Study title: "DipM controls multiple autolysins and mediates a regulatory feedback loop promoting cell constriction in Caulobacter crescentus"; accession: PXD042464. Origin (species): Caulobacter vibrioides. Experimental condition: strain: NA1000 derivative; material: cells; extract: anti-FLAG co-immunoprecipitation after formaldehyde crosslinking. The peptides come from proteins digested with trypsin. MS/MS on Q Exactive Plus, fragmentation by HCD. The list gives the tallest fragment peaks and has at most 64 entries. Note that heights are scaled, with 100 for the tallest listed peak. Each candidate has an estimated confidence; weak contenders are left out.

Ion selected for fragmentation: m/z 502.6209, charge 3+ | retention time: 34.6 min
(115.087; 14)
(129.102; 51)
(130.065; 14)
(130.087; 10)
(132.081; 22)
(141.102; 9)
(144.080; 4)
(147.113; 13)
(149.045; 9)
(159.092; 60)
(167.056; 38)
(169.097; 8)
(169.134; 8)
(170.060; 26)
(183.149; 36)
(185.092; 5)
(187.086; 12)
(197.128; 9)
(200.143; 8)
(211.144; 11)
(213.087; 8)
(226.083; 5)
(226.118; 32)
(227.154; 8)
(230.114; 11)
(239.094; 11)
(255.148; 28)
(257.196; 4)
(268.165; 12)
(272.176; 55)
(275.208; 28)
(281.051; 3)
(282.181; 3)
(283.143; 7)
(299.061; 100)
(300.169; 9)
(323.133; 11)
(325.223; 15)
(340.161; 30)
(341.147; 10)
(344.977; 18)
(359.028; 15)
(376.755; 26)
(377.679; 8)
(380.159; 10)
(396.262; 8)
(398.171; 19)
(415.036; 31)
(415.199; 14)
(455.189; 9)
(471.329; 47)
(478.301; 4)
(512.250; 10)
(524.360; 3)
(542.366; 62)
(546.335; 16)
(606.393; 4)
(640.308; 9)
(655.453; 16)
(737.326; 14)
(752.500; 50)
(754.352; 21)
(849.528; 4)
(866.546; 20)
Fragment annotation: 129.10 = y1-H2O | 130.09 = y1-NH3 | 141.10 = int(AP-CO) | 147.11 = y1 | 159.09 = immonium W | 169.10 = int(AP) | 169.13 = int(PV-CO) | 183.15 = int(PI-CO) | 185.09 = int(DP-CO) | 197.13 = int(PV) | 211.14 = int(PI) | 213.09 = int(DP) | 226.12 = int(PQ) | 257.20 = y2-H2O | 268.17 = int(APV) | 272.18 = a2 | 275.21 = y2 | 282.18 = int(PIA) | 300.17 = b2 | 325.22 = int(PVK) | 340.16 = int(PQN) | 341.15 = int(DPQ) | 376.76 = y7^2 | 396.26 = int(APVK) | 415.20 = b3 | 455.19 = int(DPQN) | 471.33 = y4 | 478.30 = int(PIAPV) | 512.25 = b4 | 542.37 = y5 | 546.34 = y10^2 | 606.39 = int(PIAPVK) | 640.31 = b5 | 655.45 = y6 | 737.33 = b6-NH3 | 752.50 = y7 | 754.35 = b6 | 866.55 = y8
Match: WIDPQNPIAPVKK (confidence 0.99)
PTMs: none | Monoisotopic mass: 1504.8402 Da | Mass error: +0.4 ppm | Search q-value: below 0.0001 | Protein match: Acyl-CoA thioesterase 2 (CCNA_03764, A0A0H3CDZ4) | Species: Caulobacter vibrioides | Measured neutral mass: 1504.841 Da | Order taken from the database: W1-I2, P10-V11